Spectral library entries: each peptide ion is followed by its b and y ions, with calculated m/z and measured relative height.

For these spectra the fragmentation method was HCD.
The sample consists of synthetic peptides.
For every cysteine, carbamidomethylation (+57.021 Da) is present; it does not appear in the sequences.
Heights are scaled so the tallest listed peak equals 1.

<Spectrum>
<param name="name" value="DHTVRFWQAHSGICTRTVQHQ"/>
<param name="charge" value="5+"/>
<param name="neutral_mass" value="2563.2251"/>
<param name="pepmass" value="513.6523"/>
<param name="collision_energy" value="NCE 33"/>
<m_z>147.076 253.093 284.135 305.159 354.141 378.693 426.876 429.547 435.233 455.886 471.733 474.894 475.233 498.913 511.262 512.588 515.248 535.762 571.281 571.790 600.301 609.310 612.310 639.810 643.817 651.648 685.331 711.837 712.347 718.353 756.379 761.040 768.411 1070.517 1141.554 1142.573</m_z>
<rel_int>1.000 0.690 0.230 0.050 0.060 0.010 0.090 0.010 0.020 0.030 0.050 0.030 0.130 0.020 0.030 0.030 0.120 0.270 0.280 0.240 0.170 0.030 0.040 0.050 0.290 0.020 0.050 0.020 0.110 0.120 0.020 0.180 0.020 0.020 0.060 0.030</rel_int>
<ion>"y1" "b2" "y2" "b5++" "b3" "b6++" "b10+++" "y11+++" "y7++" "b11+++" "b7++" "b12+++" "y12+++" "y13+++" "y4" "b13+++" "y8++" "b8++" "b9++" "y9++" "y10++" "b5" "y5" "b10++" "y11++" "b16+++" "b17+++" "b12++" "y12++" "b18+++" "b6" "b19+++" "y6" "b8" "b9" "y9"</ion>
</Spectrum>

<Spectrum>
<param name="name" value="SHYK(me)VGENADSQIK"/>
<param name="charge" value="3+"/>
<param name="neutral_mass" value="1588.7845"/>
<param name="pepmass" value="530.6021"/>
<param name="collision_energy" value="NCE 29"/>
<m_z>147.113 225.098 260.197 265.640 343.685 388.162 408.206 465.227 475.287 500.746 530.272 530.767 558.259 590.314 601.775 629.341 661.352 665.805 683.354 775.394 815.405 929.448 961.458 1060.527 1202.544 1330.602</m_z>
<rel_int>0.110 0.410 0.070 0.010 0.020 0.050 0.100 0.100 0.110 0.080 0.270 0.120 0.190 0.110 0.120 0.010 0.100 0.120 1.000 0.060 0.050 0.020 0.040 0.040 0.010 0.010</rel_int>
<ion>"y1" "b2" "y2" "b4++" "b6++" "b3" "b7++" "b8++" "y4" "b9++" "b4" "y10++" "b10++" "y5" "b11++" "b5" "y6" "b12++" "y12++" "y7" "b7" "b8" "y9" "y10" "b11" "b12"</ion>
</Spectrum>

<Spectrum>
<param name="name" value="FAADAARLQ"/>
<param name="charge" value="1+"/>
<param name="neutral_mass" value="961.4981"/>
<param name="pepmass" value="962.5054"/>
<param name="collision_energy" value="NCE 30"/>
<m_z>147.076 260.160 405.177 476.214 547.251 558.336 673.363 703.352 816.436</m_z>
<rel_int>0.040 0.050 0.100 0.060 0.080 1.000 0.050 0.320 0.180</rel_int>
<ion>"y1" "y2" "b4" "b5" "b6" "y5" "y6" "b7" "b8"</ion>
</Spectrum>